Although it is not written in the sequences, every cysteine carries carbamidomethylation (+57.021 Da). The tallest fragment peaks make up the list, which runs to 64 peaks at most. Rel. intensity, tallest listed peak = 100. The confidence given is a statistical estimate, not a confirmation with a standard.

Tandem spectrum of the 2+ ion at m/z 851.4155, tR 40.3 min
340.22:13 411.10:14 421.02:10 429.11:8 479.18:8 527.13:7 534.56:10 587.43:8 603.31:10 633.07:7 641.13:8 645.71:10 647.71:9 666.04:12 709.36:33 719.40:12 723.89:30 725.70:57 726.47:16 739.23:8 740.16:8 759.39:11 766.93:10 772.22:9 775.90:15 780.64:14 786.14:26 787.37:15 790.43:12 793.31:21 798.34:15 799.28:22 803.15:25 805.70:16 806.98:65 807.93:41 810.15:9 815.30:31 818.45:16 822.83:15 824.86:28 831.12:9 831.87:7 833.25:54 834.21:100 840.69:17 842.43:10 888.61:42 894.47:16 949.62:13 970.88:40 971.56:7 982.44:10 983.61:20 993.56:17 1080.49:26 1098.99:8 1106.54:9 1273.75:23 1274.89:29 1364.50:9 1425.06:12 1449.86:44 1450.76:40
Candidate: N(deam)SPEPPVTAVLEDVYA
ID confidence: low, 50%
Interpreted peaks: 429.11 (b4) | 709.36 (y6) | 790.43 (y7-18) | 842.43 (prec-18^2+) | 894.47 (b9) | 993.56 (b10) | 1106.54 (b11) | 1273.75 (y12) | 1449.86 (b14) | 1450.76 (b14 iso1)

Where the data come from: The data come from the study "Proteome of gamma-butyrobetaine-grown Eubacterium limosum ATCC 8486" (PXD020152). organism=Eubacterium limosum. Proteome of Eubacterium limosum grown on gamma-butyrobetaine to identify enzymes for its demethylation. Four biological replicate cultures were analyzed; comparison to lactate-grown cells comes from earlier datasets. Sample conditions: strain: ATCC 8486; genome: CP019962.1; material: cells; treatment: gamma-butyrobetaine as growth substrate; dose: 50 mM; medium: defined anaerobic low salt medium. Protein digestion was performed with trypsin. The peptides were measured on Orbitrap Fusion. MS2 resolution: low (0.5 m/z tolerance).